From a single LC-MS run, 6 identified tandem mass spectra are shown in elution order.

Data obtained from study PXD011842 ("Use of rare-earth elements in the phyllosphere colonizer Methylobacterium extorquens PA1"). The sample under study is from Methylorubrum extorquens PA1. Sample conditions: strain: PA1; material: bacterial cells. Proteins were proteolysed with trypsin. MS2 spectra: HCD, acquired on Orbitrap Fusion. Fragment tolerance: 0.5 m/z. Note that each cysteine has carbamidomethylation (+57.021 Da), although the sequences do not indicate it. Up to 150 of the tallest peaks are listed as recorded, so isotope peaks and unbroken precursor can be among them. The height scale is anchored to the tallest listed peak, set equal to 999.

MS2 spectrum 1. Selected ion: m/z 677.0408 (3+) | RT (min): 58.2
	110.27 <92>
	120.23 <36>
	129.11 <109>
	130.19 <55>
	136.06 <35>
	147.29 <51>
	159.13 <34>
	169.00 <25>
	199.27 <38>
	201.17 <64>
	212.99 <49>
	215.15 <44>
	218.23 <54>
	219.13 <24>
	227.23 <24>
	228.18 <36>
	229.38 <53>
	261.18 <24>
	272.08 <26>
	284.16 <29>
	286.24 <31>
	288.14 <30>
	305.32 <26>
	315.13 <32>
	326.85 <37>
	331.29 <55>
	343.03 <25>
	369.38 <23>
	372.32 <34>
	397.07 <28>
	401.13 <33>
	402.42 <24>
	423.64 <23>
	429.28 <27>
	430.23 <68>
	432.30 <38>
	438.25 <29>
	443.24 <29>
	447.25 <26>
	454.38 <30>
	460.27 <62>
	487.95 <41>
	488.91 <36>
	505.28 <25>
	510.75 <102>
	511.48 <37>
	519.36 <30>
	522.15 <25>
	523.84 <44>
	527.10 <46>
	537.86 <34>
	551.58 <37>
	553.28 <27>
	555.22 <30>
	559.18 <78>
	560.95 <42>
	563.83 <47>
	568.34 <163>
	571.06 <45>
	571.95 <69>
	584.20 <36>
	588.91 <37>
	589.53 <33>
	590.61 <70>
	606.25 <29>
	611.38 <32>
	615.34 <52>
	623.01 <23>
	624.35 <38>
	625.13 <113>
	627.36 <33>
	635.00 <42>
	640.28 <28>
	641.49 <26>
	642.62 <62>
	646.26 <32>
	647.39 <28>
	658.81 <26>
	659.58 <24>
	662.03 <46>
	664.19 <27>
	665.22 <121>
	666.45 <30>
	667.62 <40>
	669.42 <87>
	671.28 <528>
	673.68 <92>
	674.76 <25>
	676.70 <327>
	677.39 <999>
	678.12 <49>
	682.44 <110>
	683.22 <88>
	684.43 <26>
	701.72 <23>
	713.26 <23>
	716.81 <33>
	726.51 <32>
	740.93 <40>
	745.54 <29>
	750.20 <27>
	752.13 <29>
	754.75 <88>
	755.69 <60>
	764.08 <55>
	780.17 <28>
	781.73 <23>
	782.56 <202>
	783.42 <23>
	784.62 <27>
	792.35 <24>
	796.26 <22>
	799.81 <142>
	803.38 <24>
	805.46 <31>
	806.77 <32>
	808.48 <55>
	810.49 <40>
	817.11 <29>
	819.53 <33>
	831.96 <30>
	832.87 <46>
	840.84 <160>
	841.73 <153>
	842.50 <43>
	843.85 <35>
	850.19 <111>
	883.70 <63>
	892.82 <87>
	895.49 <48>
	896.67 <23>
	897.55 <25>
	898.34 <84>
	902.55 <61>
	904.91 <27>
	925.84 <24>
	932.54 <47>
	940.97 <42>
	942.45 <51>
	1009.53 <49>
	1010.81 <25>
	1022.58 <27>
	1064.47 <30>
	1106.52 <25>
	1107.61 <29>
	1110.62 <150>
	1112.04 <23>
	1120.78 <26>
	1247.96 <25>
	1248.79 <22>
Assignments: 147.29 y1 +K; 218.23 y2 +A; 331.29 y3 +L; 432.30 y4 +T; 1009.53 y9; 1110.62 y10 +T; 563.83 y15(3+); 228.18 b2 +RA; 454.38 b4 +IL; 669.42 b6 +TN; 782.56 b7 +L; 460.27 b8(2+) +H; 510.75 b9(2+) +T; 568.34 b10(2+) +D; 682.44 b12(2+) +LD; 764.08 b13(2+) +Y; 799.81 b14(2+) +A; 850.19 b15(2+) +T; 942.45 b17(2+) +LA; 201.17 y2-NH3; 902.55 b8-NH3; 840.84 b15-H2O(2+); 129.11 a1 or y1-H2O; 625.13 b11(2+) or y17(3+); 892.82 y16-H2O(2+) or y16-NH3(2+); 671.28 p-H2O(3+); 110.27 Imm-H; 136.06 Imm-Y; 783.42 b7+i
Suggested sequence: RAILTNLHTDLDYATLAK (99%)
Share of listed intensity explained: 33%
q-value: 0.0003
Measured neutral mass: 2028.101 Da

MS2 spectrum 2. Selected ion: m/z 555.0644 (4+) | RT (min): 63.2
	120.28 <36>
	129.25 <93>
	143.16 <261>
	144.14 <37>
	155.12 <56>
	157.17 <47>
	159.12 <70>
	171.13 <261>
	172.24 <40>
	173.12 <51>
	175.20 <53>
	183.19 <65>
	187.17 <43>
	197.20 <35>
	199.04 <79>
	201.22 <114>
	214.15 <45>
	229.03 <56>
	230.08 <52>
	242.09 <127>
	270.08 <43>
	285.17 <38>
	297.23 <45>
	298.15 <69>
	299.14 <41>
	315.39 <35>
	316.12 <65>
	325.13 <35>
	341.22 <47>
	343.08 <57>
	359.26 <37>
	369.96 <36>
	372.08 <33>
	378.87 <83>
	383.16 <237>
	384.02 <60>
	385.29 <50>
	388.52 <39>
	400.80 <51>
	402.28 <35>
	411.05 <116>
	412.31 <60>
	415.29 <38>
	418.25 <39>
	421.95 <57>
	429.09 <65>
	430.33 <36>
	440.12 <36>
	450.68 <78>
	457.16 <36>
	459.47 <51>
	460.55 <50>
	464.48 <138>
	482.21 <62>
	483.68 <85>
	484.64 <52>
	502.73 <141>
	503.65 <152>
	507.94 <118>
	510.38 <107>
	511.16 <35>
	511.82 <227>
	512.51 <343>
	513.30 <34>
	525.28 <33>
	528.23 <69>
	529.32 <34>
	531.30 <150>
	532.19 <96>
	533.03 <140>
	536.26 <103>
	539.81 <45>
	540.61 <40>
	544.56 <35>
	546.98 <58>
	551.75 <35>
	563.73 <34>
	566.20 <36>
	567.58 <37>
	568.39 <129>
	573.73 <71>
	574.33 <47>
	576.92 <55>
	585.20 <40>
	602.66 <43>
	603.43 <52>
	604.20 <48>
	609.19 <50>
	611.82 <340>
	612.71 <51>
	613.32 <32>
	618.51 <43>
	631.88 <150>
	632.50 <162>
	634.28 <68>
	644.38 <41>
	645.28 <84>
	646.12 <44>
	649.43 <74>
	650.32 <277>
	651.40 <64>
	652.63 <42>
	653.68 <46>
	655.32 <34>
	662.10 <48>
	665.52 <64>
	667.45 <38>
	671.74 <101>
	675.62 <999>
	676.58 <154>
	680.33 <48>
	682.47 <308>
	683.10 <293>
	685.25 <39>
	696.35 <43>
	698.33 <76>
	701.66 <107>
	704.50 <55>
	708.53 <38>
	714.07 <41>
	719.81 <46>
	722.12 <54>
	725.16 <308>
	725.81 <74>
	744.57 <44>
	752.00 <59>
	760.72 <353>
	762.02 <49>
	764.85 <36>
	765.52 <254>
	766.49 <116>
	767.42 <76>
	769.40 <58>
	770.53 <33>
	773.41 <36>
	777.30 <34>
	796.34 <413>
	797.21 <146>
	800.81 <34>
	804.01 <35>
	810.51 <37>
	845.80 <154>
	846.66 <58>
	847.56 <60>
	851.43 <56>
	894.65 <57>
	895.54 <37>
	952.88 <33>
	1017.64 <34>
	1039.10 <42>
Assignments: 175.20 y1 +R; 359.26 y3 +AL; 765.52 y7; 383.16 y7(2+); 631.88 y13(2+); 675.62 y14(2+) +S; 725.16 y15(2+) +V; 483.68 y15(3+); 760.72 y16(2+) +A; 796.34 y17(2+) +A; 531.30 y17(3+); 845.80 y18(2+) +V; 201.22 b2 +EA; 316.12 b3 +D; 528.23 b5 +IV; 698.33 b7 +VA; 769.40 b8 +A; 650.32 y6-H2O; 411.05 b4-H2O; 510.38 b5-H2O; 766.49 y7+i; 770.53 b8+i
Suggested sequence: EADIVVAAVSGAAGLKPTHAALR (98%)
Share of listed intensity explained: 32%
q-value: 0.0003
Measured neutral mass: 2216.228 Da

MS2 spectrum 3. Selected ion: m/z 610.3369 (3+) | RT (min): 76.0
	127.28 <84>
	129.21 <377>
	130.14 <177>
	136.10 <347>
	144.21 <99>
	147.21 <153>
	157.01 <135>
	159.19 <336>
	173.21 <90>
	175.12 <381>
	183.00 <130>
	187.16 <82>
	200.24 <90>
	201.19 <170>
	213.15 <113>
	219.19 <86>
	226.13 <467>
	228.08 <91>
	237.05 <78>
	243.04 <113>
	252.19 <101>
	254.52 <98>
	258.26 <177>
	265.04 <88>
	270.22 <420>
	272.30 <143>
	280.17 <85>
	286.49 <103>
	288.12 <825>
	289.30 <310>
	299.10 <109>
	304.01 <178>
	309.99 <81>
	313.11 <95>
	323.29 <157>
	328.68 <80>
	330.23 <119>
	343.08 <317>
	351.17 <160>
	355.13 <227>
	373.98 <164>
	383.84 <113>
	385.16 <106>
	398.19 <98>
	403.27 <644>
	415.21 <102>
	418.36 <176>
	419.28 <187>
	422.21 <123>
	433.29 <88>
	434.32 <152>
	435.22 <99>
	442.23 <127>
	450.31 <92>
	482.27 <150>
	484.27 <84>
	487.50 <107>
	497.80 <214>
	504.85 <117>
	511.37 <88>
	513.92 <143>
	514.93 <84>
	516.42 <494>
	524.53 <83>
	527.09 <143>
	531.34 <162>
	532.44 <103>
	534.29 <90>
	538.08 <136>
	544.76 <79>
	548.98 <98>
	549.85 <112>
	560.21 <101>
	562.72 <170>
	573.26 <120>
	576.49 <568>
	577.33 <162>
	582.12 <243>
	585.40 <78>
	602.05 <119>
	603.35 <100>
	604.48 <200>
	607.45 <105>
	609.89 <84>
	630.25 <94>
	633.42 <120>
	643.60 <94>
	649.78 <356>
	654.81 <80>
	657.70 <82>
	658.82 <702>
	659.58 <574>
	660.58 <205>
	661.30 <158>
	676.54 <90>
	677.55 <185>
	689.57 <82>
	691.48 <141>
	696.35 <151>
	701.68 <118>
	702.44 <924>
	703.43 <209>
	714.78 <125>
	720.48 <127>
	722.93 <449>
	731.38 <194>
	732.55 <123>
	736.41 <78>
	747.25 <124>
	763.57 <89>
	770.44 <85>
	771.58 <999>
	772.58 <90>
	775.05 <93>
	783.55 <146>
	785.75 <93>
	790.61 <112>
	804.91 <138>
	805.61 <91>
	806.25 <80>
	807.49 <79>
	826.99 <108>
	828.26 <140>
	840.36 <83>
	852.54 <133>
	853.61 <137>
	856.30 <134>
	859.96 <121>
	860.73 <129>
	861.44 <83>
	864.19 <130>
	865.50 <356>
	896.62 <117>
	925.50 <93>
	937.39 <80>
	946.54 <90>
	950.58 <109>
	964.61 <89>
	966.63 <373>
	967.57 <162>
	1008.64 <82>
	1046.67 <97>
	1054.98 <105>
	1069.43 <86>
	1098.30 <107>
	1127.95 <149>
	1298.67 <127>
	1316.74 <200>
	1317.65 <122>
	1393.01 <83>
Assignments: 403.27 y3 +DLR; 516.42 y4 +L; 702.44 y5 +W; 865.50 y6 +Y; 966.63 y7 +T; 582.12 y9(2+) +PV; 1316.74 y11 +PG; 658.82 y11(2+); 722.93 y12(2+) +K; 964.61 b10; 736.41 a8; 175.12 y1 or b2; 270.22 y2-H2O or b3-H2O; 288.12 b3 or y2; 771.58 y13(2+) or b14(2+); 828.26 y14(2+) or b15(2+); 136.10 Imm-Y; 159.19 Imm-W; 703.43 y5+i; 967.57 y7+i; 1317.65 y11+i
Suggested sequence: SSLPKPGPVTYWLDLR (99%)
Share of listed intensity explained: 33%
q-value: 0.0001
Measured neutral mass: 1827.989 Da

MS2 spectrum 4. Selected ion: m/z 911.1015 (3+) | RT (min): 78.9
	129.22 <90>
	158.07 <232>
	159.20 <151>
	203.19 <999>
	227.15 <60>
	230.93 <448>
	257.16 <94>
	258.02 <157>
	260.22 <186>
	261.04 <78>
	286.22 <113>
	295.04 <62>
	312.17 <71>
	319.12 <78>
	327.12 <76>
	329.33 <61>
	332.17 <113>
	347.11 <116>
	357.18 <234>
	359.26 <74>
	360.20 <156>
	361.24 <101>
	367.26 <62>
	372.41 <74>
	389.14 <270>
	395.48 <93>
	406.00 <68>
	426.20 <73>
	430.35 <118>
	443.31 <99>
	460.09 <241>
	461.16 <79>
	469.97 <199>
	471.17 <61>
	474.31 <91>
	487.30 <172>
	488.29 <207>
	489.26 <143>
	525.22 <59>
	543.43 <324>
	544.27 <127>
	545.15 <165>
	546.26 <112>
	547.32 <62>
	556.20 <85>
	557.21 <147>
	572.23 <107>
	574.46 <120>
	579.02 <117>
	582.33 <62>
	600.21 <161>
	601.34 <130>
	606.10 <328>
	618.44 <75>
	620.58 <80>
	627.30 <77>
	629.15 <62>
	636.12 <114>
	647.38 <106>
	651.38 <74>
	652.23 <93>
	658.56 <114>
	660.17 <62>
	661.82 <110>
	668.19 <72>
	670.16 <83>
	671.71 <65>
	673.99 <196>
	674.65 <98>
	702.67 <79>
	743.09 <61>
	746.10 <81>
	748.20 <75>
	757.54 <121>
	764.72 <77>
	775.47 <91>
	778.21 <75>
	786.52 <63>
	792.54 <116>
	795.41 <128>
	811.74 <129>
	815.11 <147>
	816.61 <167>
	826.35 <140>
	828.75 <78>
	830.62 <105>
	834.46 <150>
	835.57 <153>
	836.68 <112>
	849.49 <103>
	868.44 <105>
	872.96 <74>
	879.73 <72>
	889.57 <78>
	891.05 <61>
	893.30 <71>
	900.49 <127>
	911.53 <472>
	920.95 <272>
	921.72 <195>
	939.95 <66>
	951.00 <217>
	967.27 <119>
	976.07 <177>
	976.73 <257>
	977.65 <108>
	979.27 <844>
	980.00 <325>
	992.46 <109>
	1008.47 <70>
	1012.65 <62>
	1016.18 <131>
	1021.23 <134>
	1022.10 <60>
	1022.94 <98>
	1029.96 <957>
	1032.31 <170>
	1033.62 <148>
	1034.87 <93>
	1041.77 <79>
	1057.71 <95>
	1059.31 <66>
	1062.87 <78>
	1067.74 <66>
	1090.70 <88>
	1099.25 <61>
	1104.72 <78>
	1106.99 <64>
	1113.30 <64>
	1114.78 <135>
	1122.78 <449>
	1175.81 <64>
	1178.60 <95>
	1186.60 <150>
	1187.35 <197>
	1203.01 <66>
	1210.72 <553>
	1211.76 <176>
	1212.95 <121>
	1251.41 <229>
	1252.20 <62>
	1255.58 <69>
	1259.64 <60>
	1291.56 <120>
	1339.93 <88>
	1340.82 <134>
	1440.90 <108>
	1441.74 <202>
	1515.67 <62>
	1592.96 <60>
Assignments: 260.22 y2 +LK; 430.35 y4 +GL; 543.43 y5 +L; 658.56 y6 +D; 816.61 y8 +GT; 976.73 y9 +C; 1210.72 y11 +PH; 606.10 y11(2+); 1440.90 y13 +TE; 979.27 y18(2+); 1029.96 y19(2+) +T; 1122.78 y20(2+) +W; 1186.60 y22(2+) +GA; 1251.41 y23(2+) +E; 230.93 b2 +MV; 360.20 b3 +E; 488.29 b5 +GA; 775.47 b7 +WT; 1178.60 b11; 1291.56 b12 +L; 129.22 y1-H2O; 203.19 a2; 332.17 a3; 834.46 y15(2+) or y23(3+); 544.27 y5+i; 977.65 y9+i; 1211.76 y11+i
Suggested sequence: MVEGAWTGTMNLTEPHCGTDLGLLK (99%)
Share of listed intensity explained: 36%
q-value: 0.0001
Measured neutral mass: 2730.283 Da

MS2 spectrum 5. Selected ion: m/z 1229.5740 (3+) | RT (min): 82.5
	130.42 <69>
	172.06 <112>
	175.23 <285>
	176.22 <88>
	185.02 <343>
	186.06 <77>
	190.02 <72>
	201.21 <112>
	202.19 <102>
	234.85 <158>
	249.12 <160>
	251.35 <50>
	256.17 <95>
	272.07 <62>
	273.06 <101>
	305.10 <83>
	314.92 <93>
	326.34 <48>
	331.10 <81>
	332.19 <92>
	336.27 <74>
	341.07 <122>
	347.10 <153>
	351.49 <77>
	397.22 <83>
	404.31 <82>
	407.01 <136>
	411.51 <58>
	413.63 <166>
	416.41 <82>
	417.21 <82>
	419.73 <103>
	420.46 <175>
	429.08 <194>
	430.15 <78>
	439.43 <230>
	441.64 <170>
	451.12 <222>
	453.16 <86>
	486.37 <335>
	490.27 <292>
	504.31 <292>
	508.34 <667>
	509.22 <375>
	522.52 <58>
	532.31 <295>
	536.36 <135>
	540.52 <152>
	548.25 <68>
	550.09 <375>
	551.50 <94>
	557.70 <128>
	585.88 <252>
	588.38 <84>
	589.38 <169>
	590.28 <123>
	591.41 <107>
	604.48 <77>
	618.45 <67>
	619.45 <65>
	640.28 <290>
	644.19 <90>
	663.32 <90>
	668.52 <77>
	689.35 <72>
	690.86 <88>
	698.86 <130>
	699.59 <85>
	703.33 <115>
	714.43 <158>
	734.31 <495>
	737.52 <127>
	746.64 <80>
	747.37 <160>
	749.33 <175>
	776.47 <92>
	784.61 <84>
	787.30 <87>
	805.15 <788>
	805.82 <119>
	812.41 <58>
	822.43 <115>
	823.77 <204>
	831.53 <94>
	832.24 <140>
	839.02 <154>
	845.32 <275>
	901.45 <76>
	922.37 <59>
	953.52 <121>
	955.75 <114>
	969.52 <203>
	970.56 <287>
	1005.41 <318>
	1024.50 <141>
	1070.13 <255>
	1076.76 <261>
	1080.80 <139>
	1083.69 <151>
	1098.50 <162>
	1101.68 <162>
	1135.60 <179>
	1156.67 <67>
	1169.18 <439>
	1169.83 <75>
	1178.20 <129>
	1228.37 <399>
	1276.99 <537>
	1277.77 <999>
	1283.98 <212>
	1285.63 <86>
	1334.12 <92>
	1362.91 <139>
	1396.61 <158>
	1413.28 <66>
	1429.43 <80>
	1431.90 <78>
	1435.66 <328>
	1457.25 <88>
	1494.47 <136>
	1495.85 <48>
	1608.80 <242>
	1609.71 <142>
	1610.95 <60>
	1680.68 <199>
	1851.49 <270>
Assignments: 175.23 y1 +R; 508.34 y4 +PHV; 822.43 y7 +NAE; 969.52 y8 +F; 550.09 y9(2+) +E; 1396.61 y12 +LNA; 698.86 y12(2+); 1608.80 y14 +PD; 805.15 y14(2+); 1070.13 y20(2+); 1276.99 y25(2+); 1334.12 y26(2+) +D; 1362.91 y27(2+) +G; 1413.28 y28(2+) +T; 532.31 b5; 663.32 b6 +M; 734.31 b7 +A; 1135.60 b11; 256.17 y2-H2O; 490.27 y4-H2O; 504.31 a5; 1098.50 y9 or y21(2+); 1609.71 y14+i
Suggested sequence: VIDGFMAQTGDPTGTGSGGSELPDLNAEFNAEPHVR (90%)
Share of listed intensity explained: 29%
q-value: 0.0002
Measured neutral mass: 3685.700 Da

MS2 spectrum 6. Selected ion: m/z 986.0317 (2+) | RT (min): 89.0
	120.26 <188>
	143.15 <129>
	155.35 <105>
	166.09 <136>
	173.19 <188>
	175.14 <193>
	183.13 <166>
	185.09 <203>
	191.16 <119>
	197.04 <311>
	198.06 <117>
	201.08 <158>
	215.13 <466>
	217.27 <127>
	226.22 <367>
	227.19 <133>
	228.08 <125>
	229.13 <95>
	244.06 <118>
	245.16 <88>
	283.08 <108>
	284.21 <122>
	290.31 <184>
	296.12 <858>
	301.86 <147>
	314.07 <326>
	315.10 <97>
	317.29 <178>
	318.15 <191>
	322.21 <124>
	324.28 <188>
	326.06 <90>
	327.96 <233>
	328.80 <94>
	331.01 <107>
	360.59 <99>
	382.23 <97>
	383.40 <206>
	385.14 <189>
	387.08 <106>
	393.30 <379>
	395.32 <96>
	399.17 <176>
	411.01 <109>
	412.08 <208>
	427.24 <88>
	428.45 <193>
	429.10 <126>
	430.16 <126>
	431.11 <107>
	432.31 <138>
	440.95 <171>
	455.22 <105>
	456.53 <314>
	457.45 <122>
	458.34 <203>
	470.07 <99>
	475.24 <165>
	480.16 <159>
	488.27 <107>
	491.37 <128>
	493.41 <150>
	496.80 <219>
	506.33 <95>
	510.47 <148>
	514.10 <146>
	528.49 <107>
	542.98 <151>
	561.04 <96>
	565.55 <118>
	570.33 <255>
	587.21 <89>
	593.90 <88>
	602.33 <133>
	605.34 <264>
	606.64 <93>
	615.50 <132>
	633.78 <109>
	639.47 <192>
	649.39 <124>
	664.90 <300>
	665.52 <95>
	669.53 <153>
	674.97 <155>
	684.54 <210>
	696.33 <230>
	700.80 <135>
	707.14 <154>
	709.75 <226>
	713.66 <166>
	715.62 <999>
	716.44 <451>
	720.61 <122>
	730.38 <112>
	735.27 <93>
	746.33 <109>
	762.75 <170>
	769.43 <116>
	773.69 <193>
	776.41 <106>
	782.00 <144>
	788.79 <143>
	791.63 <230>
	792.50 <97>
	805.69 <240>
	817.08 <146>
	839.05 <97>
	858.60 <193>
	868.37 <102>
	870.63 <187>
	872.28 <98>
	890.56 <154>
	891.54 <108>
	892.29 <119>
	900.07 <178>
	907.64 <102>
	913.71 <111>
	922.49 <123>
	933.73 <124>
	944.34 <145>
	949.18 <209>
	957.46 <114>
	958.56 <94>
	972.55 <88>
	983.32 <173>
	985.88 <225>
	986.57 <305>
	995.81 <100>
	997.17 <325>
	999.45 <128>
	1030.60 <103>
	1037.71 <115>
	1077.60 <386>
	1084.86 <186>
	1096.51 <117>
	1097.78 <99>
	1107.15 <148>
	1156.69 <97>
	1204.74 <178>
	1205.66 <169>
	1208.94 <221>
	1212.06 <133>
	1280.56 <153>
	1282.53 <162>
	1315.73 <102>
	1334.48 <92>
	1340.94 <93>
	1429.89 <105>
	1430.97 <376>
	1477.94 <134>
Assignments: 175.14 y1 +R; 322.21 y2 +F; 393.30 y3 +A; 605.34 y5 +LV; 791.63 y7 +AD; 890.56 y8 +V; 1204.74 y11 +GEQ; 1429.89 y13 +PQ; 715.62 y13(2+); 215.13 b2 +LT; 314.07 b3 +V; 427.24 b4 +I; 639.47 b6 +DP; 197.04 b2-H2O; 296.12 b3-H2O; 120.26 Imm-F; 792.50 y7+i; 891.54 y8+i; 1205.66 y11+i
Suggested sequence: LTVIDPQGEQVADLVAFR (99%)
Share of listed intensity explained: 21%
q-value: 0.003
Measured neutral mass: 1970.049 Da